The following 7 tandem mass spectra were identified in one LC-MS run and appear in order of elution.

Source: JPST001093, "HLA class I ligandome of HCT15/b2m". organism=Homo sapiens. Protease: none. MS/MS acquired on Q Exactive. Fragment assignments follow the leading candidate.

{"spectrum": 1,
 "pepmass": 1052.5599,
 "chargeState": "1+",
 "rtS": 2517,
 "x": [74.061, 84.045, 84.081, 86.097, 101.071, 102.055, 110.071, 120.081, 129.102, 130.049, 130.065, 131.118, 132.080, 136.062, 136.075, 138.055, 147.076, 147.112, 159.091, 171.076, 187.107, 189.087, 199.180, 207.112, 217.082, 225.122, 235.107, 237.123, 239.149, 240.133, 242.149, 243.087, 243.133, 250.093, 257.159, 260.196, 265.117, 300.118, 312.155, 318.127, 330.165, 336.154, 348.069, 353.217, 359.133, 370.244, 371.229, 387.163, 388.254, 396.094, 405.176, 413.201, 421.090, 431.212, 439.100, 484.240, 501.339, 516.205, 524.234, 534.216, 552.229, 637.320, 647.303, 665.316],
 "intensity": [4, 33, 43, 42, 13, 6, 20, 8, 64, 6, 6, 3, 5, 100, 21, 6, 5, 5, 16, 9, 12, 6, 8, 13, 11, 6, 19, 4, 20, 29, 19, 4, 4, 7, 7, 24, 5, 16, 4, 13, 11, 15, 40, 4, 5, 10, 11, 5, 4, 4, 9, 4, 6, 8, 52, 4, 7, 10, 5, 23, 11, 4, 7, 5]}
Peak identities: 74.061 -> immonium T, 84.045 -> immonium E-H2O, 84.081 -> immonium K-NH3, 86.097 -> immonium L/I, 101.071 -> immonium Q, 102.055 -> immonium E, 136.075 -> immonium Y, 207.112 -> a2, 235.107 -> b2, 260.196 -> y2, 300.118 -> TSE-H2O internal, 312.155 -> SEL-H2O internal, 318.127 -> TSE internal, 330.165 -> SEL internal, 336.154 -> b3, 370.244 -> y3-H2O, 388.254 -> y3, 405.176 -> b4-H2O, 431.212 -> TSEL internal, 501.339 -> y4, 524.234 -> a5, 534.216 -> b5-H2O, 552.229 -> b5, 637.320 -> a6, 647.303 -> b6-H2O, 665.316 -> b6
Peptide: AYTSELQKL, probability 0.99
Modified residues: none; Error: -2.2 ppm; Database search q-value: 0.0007

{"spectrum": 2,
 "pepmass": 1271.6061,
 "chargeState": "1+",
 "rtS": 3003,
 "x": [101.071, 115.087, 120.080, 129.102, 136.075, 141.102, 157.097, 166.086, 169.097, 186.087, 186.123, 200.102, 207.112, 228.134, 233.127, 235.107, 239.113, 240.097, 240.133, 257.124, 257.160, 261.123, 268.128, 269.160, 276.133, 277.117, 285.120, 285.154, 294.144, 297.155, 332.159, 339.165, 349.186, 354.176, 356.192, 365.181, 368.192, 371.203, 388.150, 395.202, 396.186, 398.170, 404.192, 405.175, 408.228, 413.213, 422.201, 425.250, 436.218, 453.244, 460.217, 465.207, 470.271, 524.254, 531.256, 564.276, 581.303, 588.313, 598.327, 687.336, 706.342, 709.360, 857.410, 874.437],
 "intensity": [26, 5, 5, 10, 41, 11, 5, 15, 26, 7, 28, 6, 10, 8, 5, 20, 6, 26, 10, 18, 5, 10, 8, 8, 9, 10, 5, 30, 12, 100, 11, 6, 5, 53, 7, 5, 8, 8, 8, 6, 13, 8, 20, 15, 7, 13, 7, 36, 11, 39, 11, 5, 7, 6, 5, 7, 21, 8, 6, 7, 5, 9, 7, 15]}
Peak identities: 101.071 -> immonium Q, 120.080 -> immonium F, 136.075 -> immonium Y, 166.086 -> y1, 207.112 -> a2, 235.107 -> b2, 276.133 -> y2-H2O, 294.144 -> y2, 398.170 -> b3, 404.192 -> y3-H2O, 422.201 -> y3, 857.410 -> y8-NH3, 874.437 -> y8
Peptide: AYYPAQGVQQF, probability 0.99
Modified residues: none; Error: +0.5 ppm; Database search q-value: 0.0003

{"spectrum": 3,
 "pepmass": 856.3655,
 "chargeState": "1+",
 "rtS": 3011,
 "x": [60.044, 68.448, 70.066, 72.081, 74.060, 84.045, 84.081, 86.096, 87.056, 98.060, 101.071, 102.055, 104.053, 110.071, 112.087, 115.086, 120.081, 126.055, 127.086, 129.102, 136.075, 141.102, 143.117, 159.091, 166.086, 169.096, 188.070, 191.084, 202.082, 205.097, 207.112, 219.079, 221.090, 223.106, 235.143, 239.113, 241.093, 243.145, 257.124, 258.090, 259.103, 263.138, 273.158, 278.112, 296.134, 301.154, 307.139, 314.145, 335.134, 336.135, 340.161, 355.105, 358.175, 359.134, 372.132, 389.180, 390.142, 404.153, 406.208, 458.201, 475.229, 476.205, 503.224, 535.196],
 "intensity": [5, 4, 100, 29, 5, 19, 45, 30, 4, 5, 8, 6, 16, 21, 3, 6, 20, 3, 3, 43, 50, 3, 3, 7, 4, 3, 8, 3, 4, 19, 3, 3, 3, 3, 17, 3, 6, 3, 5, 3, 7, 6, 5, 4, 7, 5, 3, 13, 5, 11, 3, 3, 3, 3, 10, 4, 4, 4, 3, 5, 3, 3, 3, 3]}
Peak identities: 60.044 -> immonium S, 72.081 -> immonium V, 104.053 -> immonium M, 136.075 -> immonium Y, 159.091 -> immonium W, 202.082 -> GGS internal, 205.097 -> y1, 235.143 -> a2, 259.103 -> GGGS internal, 263.138 -> b2, 278.112 -> YGG internal, 335.134 -> YGGG internal, 336.135 -> y2, 503.224 -> b6-H2O
Peptide: VYGGGSMW, probability 0.90
Modified residues: none; Error: -0.4 ppm; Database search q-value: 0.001

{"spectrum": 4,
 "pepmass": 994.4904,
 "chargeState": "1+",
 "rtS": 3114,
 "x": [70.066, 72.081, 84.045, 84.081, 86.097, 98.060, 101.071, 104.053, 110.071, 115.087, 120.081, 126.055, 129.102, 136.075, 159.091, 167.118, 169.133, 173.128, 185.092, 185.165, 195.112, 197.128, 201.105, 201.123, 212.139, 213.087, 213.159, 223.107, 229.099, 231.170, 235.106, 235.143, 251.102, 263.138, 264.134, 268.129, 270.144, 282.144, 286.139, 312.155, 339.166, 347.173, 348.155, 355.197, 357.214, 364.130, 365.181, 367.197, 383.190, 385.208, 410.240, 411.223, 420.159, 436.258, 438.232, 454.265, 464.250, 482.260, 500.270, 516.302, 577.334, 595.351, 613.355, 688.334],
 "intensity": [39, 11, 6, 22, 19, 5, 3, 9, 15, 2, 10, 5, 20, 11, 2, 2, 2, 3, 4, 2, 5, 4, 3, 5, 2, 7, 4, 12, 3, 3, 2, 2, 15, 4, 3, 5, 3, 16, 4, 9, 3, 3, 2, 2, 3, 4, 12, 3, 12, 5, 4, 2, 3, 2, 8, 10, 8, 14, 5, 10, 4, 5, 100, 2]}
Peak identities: 70.066 -> immonium P, 72.081 -> immonium V, 86.097 -> immonium L/I, 104.053 -> immonium M, 136.075 -> immonium Y, 167.118 -> PP-CO internal, 173.128 -> TV-CO internal, 185.092 -> PS internal, 195.112 -> PP internal, 201.105 -> MP-CO internal, 201.123 -> TV internal, 213.159 -> y2-H2O, 223.107 -> a2, 229.099 -> MP internal, 231.170 -> y2, 251.102 -> b2, 264.134 -> PPS-H2O internal, 268.129 -> PST-H2O internal, 282.144 -> PPS internal, 286.139 -> PST internal, 383.190 -> PPST internal, 385.208 -> PSTV internal, 482.260 -> PPSTV internal, 516.302 -> y5, 595.351 -> y6-H2O, 613.355 -> y6
Peptide: SYMPPSTVL, probability 0.99
Modified residues: none; Error: -1.0 ppm; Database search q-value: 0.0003

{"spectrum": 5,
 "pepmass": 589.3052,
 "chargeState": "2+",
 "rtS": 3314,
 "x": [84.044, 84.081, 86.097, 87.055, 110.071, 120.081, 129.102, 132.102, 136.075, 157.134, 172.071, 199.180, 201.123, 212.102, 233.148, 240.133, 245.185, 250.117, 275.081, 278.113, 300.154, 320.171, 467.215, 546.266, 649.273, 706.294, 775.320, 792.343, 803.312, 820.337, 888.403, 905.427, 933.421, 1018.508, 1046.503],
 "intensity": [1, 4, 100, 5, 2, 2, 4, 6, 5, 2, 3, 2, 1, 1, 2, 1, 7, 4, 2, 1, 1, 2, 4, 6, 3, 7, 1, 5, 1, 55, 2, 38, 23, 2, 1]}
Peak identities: 84.044 -> immonium E-H2O, 86.097 -> immonium L/I, 87.055 -> immonium N, 132.102 -> y1, 136.075 -> immonium Y, 172.071 -> GN internal, 245.185 -> y2, 275.081 -> CGN internal, 320.171 -> b2, 467.215 -> b8^2, 546.266 -> b4, 649.273 -> b5, 706.294 -> b6, 792.343 -> a7, 803.312 -> b7-NH3, 820.337 -> b7, 905.427 -> a8, 933.421 -> b8, 1018.508 -> a9, 1046.503 -> b9
Peptide: RYPECGNLLL, probability 0.99
Modified residues: none; Error: -0.2 ppm; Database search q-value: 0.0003

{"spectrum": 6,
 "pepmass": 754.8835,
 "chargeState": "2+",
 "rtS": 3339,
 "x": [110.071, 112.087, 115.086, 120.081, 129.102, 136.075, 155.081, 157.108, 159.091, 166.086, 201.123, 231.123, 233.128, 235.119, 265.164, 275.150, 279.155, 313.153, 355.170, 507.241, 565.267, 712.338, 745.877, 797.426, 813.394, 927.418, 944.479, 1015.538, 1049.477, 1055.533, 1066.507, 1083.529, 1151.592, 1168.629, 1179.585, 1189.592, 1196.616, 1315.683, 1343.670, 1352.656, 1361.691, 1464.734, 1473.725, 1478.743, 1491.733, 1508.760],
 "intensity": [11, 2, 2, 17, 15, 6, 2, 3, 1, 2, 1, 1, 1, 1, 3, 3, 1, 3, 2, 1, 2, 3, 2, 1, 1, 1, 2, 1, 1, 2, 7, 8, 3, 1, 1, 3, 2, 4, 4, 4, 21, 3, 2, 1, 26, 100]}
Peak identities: 112.087 -> immonium R-NH3, 120.081 -> immonium F, 136.075 -> immonium Y, 166.086 -> y1, 313.153 -> y2, 565.267 -> b5, 712.338 -> b6, 745.877 -> precursor-H2O^2, 797.426 -> y6, 813.394 -> b7, 927.418 -> b8, 1015.538 -> y8, 1055.533 -> a9, 1066.507 -> b9-NH3, 1083.529 -> b9, 1179.585 -> b10-NH3, 1189.592 -> y10, 1196.616 -> b10, 1315.683 -> a11, 1343.670 -> b11, 1352.656 -> y11, 1508.760 -> precursor
Peptide: RYSSAFTNRIFF, probability 0.99
Modified residues: none; Error: -3.1 ppm; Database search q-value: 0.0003

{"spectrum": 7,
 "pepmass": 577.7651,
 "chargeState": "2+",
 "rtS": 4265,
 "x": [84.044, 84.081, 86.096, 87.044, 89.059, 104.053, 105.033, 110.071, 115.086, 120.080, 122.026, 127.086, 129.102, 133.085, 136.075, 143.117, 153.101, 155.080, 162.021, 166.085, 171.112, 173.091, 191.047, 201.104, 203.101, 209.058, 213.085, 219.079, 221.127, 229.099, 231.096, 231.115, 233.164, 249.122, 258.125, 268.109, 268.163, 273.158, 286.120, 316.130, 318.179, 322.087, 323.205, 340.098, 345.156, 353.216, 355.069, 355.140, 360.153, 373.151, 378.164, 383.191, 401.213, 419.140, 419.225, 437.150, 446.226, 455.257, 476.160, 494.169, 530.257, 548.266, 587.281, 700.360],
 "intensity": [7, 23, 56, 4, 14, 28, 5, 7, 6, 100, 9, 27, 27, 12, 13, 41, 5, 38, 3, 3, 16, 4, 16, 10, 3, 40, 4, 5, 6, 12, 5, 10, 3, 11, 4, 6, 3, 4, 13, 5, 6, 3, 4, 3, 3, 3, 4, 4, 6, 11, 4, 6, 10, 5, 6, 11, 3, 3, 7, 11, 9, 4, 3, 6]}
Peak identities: 84.044 -> immonium E-H2O, 86.096 -> immonium L/I, 104.053 -> immonium M, 120.080 -> immonium F, 122.026 -> y1, 127.086 -> GP-CO internal, 143.117 -> a2, 153.101 -> b2-H2O, 155.080 -> GP internal, 171.112 -> b2, 191.047 -> y2-H2O, 201.104 -> PM-CO internal, 203.101 -> TE-CO internal, 209.058 -> y2, 213.085 -> TE-H2O internal, 219.079 -> MS internal, 221.127 -> FT-CO internal, 229.099 -> PM internal, 231.096 -> TE internal, 249.122 -> FT internal, 268.163 -> IGP internal, 286.120 -> GPM internal, 316.130 -> PMS internal, 318.179 -> b3, 322.087 -> y3-H2O, 340.098 -> y3, 360.153 -> FTE-H2O internal, 373.151 -> GPMS internal, 378.164 -> FTE internal, 401.213 -> b4-H2O, 419.140 -> y4-H2O, 419.225 -> b4, 437.150 -> y4, 476.160 -> y5-H2O, 494.169 -> y5, 530.257 -> b5-H2O, 548.266 -> b5, 700.360 -> b7-H2O
Peptide: GLFTEIGPMSC, probability 0.99
Modified residues: none; Error: +0.8 ppm; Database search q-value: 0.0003